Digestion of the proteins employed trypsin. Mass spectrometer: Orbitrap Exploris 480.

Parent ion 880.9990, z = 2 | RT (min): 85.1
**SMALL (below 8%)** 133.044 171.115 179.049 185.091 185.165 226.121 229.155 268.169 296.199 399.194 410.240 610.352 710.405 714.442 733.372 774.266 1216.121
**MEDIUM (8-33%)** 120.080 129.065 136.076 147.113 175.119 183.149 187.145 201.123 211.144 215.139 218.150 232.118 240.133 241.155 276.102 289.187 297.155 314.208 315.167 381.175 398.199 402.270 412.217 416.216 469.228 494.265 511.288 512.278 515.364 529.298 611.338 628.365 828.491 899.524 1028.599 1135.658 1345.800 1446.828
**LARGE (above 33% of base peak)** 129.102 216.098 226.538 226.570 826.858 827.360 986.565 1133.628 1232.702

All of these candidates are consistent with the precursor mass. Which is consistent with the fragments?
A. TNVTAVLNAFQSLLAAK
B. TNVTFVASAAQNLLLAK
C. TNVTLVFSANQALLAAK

C, which is TNVTLVFSANQALLAAK. The matched b and y ions number 10 for A, 8 for B and 17 for C.

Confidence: 0.99
Annotated peaks:
| m/z | ion |
|---|---|
| 147.113 | y1 |
| 218.150 | y2 |
| 289.187 | y3 |
| 402.270 | y4 |
| 714.442 | y7 |
| 828.491 | y8 |
| 899.524 | y9 |
| 986.565 | y10 |
| 1133.628 | y11 |
| 1232.702 | y12 |
| 1345.800 | y13 |
| 1446.828 | y14 |
| 216.098 | b2 |
| 315.167 | b3 |
| 416.216 | b4 |
| 529.298 | b5 |
| 628.365 | b6 |
| 129.102 | y1-H2O |
| 201.123 | y2-NH3 |
| 297.155 | b3-H2O |
| 398.199 | b4-H2O |
| 511.288 | b5-H2O |
| 512.278 | b5-NH3 |
| 610.352 | b6-H2O |
| 611.338 | b6-NH3 |
| 187.145 | int. TL-CO |
| 215.139 | int. TL |
| 296.199 | int. VTL-H2O |
| 314.208 | int. VTL |
| 120.080 | imm(F) |